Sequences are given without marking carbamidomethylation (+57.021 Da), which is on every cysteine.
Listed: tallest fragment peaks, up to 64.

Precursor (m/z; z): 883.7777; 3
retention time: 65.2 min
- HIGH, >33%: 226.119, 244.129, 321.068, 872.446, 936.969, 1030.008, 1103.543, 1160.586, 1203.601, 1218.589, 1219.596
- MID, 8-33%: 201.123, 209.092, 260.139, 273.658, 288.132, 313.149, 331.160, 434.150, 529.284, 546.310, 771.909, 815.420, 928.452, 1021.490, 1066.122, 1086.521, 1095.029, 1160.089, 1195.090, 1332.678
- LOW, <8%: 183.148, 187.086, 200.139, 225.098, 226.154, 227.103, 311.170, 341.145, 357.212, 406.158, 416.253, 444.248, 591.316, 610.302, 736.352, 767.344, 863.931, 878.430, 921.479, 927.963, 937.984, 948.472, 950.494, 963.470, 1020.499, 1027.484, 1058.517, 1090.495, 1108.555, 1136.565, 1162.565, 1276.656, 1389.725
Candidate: DKSLFWENSHLLVNSFADNTRR (prob. 90%)
Error: +0.7 ppm
Matched intensity: 65%
Organism: Homo sapiens
Residues whose order the peaks leave open: D1-K2, H10-D18, N19-R22
Fragment ions: 201.123 [int SL] | 225.098 [int SH] | 226.119 [b2-H2O] | 227.103 [b2-NH3] | 244.129 [b2] | 273.658 [y4++] | 313.149 [b3-H2O] | 331.160 [b3] | 416.253 [a4] | 444.248 [b4] | 529.284 [y4-NH3] | 546.310 [y4] | 591.316 [b5] | 771.909 [y13++] | 815.420 [y14++] | 863.931 [y15-NH3++] | 872.446 [y15++] | 927.963 [y16-H2O++] | 928.452 [y16-NH3++] | 936.969 [y16++] | 948.472 [y8-H2O] | 1021.490 [y17-NH3++] | 1030.008 [y17++] | 1095.029 [y18-NH3++] | 1103.543 [y18++] | 1160.089 [y19++] | 1160.586 [y19++ iso1] | 1162.565 [y10-NH3] | 1195.090 [y20-NH3++] | 1203.601 [y20++]

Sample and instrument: Source organism: Homo sapiens. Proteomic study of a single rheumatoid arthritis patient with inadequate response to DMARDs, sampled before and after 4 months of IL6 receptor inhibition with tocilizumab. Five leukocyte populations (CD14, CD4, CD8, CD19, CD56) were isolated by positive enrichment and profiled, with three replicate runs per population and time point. Sample conditions: clinical group: rheumatoid arthritis; material: CD14+ monocytes; method: LC-MS/MS Q Exactive. The digesting enzyme was trypsin. Fragmentation = HCD.